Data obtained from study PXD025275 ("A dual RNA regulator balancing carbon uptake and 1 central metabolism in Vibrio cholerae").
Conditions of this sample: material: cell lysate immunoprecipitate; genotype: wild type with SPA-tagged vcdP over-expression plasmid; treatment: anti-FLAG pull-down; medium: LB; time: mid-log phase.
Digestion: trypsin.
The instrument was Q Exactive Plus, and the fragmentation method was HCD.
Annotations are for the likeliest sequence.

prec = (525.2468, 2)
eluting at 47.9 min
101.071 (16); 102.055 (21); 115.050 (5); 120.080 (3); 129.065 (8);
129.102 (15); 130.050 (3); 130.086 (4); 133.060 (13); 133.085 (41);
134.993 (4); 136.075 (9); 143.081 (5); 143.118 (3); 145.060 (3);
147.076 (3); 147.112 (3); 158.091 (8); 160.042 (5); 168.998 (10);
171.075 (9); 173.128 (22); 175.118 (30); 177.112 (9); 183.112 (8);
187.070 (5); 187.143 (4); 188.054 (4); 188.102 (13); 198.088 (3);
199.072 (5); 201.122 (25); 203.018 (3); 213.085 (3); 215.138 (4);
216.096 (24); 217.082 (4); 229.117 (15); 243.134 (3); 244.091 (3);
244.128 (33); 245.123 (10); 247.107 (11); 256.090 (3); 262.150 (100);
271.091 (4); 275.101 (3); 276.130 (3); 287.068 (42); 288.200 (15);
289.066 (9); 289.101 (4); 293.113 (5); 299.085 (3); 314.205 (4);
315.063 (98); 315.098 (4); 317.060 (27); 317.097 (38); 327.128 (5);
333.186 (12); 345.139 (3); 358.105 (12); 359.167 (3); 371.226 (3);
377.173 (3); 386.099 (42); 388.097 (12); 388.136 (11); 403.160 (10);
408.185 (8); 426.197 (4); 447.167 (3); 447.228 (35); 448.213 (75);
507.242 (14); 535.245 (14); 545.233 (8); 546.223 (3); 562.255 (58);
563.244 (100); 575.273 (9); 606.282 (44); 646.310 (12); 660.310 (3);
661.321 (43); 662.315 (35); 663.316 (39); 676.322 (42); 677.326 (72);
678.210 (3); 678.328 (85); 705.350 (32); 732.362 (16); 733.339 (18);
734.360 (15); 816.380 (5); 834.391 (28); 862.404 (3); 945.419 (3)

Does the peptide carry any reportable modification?
None.

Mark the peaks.
Imm-E (102.06), y1-NH3 (158.09), y1 (175.12), a2 (188.10), b2-H2O (198.09), b2-NH3 (199.07), b2 (216.10), y2-NH3 (245.12), y2 (262.15), b3-H2O (327.13), y3 (333.19), b3 (345.14), b4-H2O (426.20), y4 (448.21), y5 (535.25), y6 (606.28), y7 (705.35), y8-H2O (816.38), y8 (834.39)

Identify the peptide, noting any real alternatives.
  NTEVASDASR, 99%